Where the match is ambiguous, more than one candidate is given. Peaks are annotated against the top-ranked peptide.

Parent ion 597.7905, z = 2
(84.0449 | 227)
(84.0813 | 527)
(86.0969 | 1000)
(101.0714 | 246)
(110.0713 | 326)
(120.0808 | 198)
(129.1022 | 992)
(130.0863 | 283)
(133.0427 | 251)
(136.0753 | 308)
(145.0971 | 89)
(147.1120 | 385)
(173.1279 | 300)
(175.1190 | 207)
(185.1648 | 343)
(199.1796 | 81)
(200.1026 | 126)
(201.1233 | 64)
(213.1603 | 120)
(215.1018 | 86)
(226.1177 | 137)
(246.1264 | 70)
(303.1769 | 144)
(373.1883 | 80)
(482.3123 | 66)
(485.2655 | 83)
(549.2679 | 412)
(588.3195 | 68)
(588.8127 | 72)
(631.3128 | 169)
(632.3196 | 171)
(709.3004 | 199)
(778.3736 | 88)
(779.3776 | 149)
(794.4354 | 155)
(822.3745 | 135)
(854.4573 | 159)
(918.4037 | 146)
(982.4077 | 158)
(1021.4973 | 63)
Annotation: 147.1120: y1+; 549.2679: y5+; 709.3004: y6+; 822.3745: y7+; 982.4077: y8+; 213.1603: b2+; 373.1883: b3+; 129.1022: y1-H2O+; 130.0863: y1-NH3+; 485.2655: y5-CH4SO+; 185.1648: a2+; 84.0813: immonium K-NH3; 86.0969: immonium L/I; 133.0427: immonium C(cam)
Proposed sequence: IVC(cam)LC(cam)PGM(ox)TK
Est. probability: 99%
Mods: carbamidomethylation on C3, carbamidomethylation on C5 and oxidation on M8
Error: +4.8 ppm
Share of listed intensity explained: 56%
Bond coverage: 5 of 9
Order taken from the database: I1-V2, P6-T9

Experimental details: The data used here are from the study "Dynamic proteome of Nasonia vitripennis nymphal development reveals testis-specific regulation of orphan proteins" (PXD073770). This sample is of Nasonia vitripennis origin. The digest was prepared with trypsin. Instrument of acquisition: Q Exactive HF.